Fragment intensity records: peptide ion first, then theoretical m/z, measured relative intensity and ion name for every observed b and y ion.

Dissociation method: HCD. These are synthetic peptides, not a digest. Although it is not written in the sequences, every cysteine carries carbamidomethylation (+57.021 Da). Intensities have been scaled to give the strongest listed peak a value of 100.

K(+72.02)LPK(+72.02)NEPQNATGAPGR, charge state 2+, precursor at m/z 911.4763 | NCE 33
175.1190	15	y1
232.1404	1	y2
314.2074	8	b2
329.1932	37	y3
400.2303	7	y4
411.2602	3	b3
457.2518	13	y5
484.7491	4	y10²⁺
558.2994	11	y6
611.3763	2	b4
629.3365	7	y7
706.3499	2	y13²⁺
743.3795	10	y8
754.8762	59	y14²⁺
811.4183	1	y15²⁺
871.4380	4	y9
968.4908	100	y10
1097.5334	17	y11
1211.5763	48	y12
1411.6924	8	y13
1508.7452	78	y14

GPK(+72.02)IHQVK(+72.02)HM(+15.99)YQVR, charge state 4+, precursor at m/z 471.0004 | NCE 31
155.0815	31	b2
175.1190	100	y1
245.1379	3	b6³⁺
274.1874	15	y2
303.1739	27	b5²⁺
355.1976	55	b3
356.6760	4	y5²⁺
367.2032	9	b6²⁺
390.5524	18	b9³⁺
402.2459	29	y3
426.2204	21	y9³⁺
439.5642	7	b10³⁺
468.2816	3	b4
471.9067	25	y10³⁺
509.6014	16	y11³⁺
516.7955	3	b8²⁺
525.2635	15	y7²⁺
565.3093	51	y4
574.7977	9	y8²⁺
576.3068	32	y12³⁺
585.3250	10	b9²⁺
608.6577	11	y13³⁺
638.8270	8	y9²⁺
658.8427	4	b10²⁺
707.3564	13	y10²⁺
712.3447	24	y5
733.3992	6	b6
832.4676	2	b7
849.4036	19	y6
1032.5836	3	b8

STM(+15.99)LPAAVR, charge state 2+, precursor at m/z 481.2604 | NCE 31
175.1190	26	y1
189.0870	11	b2
257.1608	8	y5²⁺
274.1874	5	y2
336.1224	20	b3
345.2245	3	y3
416.2616	2	y4
513.3143	100	y5
626.3984	30	y6
688.3334	1	b7
773.4338	15	y7
874.4815	1	y8

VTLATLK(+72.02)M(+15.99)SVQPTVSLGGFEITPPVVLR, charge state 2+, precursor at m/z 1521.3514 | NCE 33
175.1190	11	y1
288.2030	5	y2
314.2074	12	b3
387.2714	8	y3
486.2922	7	b5
583.3926	6	y5
680.4454	100	y6
781.4930	31	y7
799.4924	16	b7
894.5771	6	y8
946.5278	7	b8
1023.6197	7	y9
1227.7096	6	y11
1284.7311	31	y12
1397.8151	8	y13
1484.8472	44	y14
1583.9155	6	y15
1782.0160	71	y17
1910.0746	16	y18

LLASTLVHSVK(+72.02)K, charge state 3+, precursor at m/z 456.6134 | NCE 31
147.1128	26	y1
227.1754	64	b2
267.1683	3	y4²⁺
298.2125	4	b3
335.6978	14	y5²⁺
347.2289	26	y2
385.2320	18	y6²⁺
441.7740	11	y7²⁺
446.2973	10	y3
492.2979	34	y8²⁺
511.3057	2	b10²⁺
533.3293	37	y4
535.8138	35	y9²⁺
571.3324	100	y10²⁺
599.3763	1	b6
611.3637	1	b11²⁺
627.8745	19	y11²⁺
670.3882	50	y5
769.4567	19	y6
882.5407	3	y7
1070.6205	1	y9

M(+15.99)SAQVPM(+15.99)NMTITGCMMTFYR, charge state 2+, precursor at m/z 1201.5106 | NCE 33
175.1190	95	y1
235.0747	95	b2
306.1118	100	b3
434.1704	88	b4
533.2388	33	b5
586.2984	22	y4
848.3793	15	y6

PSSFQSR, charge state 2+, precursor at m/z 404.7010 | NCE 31
175.1190	7	y1
185.0921	18	b2
262.1510	4	y2
272.1241	3	b3
312.6586	1	y5²⁺
390.2096	7	y3
419.1925	1	b4
537.2780	9	y4
547.2511	1	b5
624.3100	52	y5
634.2831	1	b6
711.3420	100	y6

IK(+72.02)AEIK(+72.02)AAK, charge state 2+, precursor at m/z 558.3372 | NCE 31
147.1128	15	y1
218.1499	9	y2
289.1870	13	y3
314.2074	40	b2
385.2445	7	b3
414.2473	3	b6²⁺
485.2844	1	b8²⁺
489.3031	11	y4
501.7951	26	y8²⁺
514.2871	10	b4
602.3872	11	y5
627.3712	1	b5
731.4298	18	y6
802.4669	100	y7
827.4873	1	b6
898.5244	1	b7
1002.5830	24	y8

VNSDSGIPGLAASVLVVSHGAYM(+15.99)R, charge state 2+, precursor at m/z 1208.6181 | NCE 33
175.1190	52	y1
214.1186	24	b2
301.1506	15	b3
560.2311	34	b6
613.2762	38	y5
673.3151	27	b7
750.3351	24	y6
837.3672	46	y7
872.4642	82	y17²⁺
936.4356	57	y8
940.4734	21	b10
1035.5040	29	y9
1148.5881	43	y10
1334.6885	23	y12
1405.7256	28	y13
1476.7628	30	y14
1646.8683	9	y16
1743.9210	100	y17

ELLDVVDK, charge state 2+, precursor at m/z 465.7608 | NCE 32
147.1128	34	y1
243.1339	17	b2
262.1397	63	y2
288.1554	1	y5²⁺
344.6974	8	y6²⁺
361.2082	43	y3
401.2395	4	y7²⁺
460.2766	42	y4
471.2449	1	b4
570.3134	1	b5
575.3035	100	y5
688.3876	59	y6
801.4716	3	y7

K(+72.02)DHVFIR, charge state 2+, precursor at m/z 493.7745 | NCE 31
175.1190	100	y1
288.2030	18	y2
316.1503	14	b2
336.2030	93	y5²⁺
393.7165	16	y6²⁺
406.7187	1	b6²⁺
435.2714	61	y3
453.2092	39	b3
534.3398	53	y4
552.2776	11	b4
671.3987	62	y5
699.3461	12	b5
786.4257	31	y6
812.4301	8	b6

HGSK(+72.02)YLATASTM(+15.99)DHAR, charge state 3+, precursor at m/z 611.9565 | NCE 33
175.1190	22	y1
195.0876	14	b2
241.6215	9	b4²⁺
246.1561	13	y2
323.1532	16	b5²⁺
373.6661	10	y6²⁺
379.6952	24	b6²⁺
383.2150	38	y3
415.2138	14	b7²⁺
417.1822	22	y7²⁺
452.7007	10	y8²⁺
465.7376	9	b8²⁺
482.2358	43	b4
498.2419	12	y4
503.2245	6	y9²⁺
645.2991	100	b5
746.3250	20	y6
758.3832	52	b6
829.4203	42	b7
833.3571	48	y7
904.3942	33	y8
930.4680	10	b8
1001.5051	4	b9
1005.4418	26	y9
1076.4789	20	y10
1189.5630	3	y11